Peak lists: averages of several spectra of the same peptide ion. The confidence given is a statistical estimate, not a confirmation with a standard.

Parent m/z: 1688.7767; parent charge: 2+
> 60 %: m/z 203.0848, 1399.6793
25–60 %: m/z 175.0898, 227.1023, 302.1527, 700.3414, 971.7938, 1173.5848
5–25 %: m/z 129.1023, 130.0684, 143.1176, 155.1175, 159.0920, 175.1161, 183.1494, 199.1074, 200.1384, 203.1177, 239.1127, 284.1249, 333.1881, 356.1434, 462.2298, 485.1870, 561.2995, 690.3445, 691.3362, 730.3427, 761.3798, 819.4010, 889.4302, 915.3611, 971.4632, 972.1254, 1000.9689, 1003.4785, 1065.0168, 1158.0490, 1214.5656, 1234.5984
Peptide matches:
1. MAVM[Oxidation]PEEELW[Oxidation]KTFDTHPEGLNQAEVESAR	0.75
2. MAVM[Oxidation]PEEELWKTFDTH[Oxidation]PEGLNQAEVESAR	0.05
3. MAVM[Oxidation]P[Oxidation]EEELWKTFDTHPEGLNQAEVESAR	0.05
4. MAVMP[Oxidation]EEELW[Oxidation]KTFDTHPEGLNQAEVESAR	0.05
Ion assignments (first sequence): [(159.0920, "Imm-W"), (175.0898, "a2"), (175.1161, "y1"), (199.1074, "int PE-28"), (203.0848, "b2"), (227.1023, "int PE"), (239.1127, "int TH"), (284.1249, "int PEG"), (302.1527, "b3"), (333.1881, "y3"), (356.1434, "int PEE"), (462.2298, "y4"), (485.1870, "int PEEE"), (561.2995, "y5"), (690.3445, "y6"), (691.3362, "y6 13C"), (761.3798, "y7"), (819.4010, "y15(2+)"), (889.4302, "y8"), (915.3611, "b8-18"), (1000.9689, "y18(2+)"), (1003.4785, "y9"), (1065.0168, "y19(2+)"), (1173.5848, "y11"), (1399.6793, "y13")]

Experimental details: Organism(s): Escherichia coli. Fragmentation = HCD.